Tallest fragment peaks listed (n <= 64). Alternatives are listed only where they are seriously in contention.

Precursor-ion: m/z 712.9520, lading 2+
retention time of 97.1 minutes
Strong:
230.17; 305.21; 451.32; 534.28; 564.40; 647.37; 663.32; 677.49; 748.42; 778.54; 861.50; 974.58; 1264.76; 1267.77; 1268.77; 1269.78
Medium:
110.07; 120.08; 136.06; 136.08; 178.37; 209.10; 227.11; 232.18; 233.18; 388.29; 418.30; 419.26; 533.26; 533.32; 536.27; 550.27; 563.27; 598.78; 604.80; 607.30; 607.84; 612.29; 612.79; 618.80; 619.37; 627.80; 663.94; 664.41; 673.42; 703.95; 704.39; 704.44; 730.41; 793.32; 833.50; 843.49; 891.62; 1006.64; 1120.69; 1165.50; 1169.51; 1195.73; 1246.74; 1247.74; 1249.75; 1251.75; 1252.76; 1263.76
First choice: (tmtpro)-NDITLLK(tmtpro) (tentative) or (tmtpro)-NDLTLLK(tmtpro) (tentative)
Mass alone cannot separate the I and L versions.
What each peak is for the first candidate:
305.21: tag ion
419.26: b1
451.32: y1
534.28: b2
564.40: y2
619.37: a3
647.37: b3
677.49: y3
703.95: precursor-H2O(2+)
704.44: precursor-NH3(2+)
730.41: b4-H2O
748.42: b4
778.54: y4
833.50: a5
843.49: b5-H2O
861.50: b5
891.62: y5
974.58: b6
1006.64: y6

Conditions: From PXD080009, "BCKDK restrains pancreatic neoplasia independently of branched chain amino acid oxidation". The sample was sourced from Mus musculus. Recorded for this sample: material: pancreas tissue; extract: phosphopeptide enrichment (Fe-NTA). Proteins were digested with trypsin. Note that the data were acquired on Orbitrap Fusion Lumos with HCD fragmentation.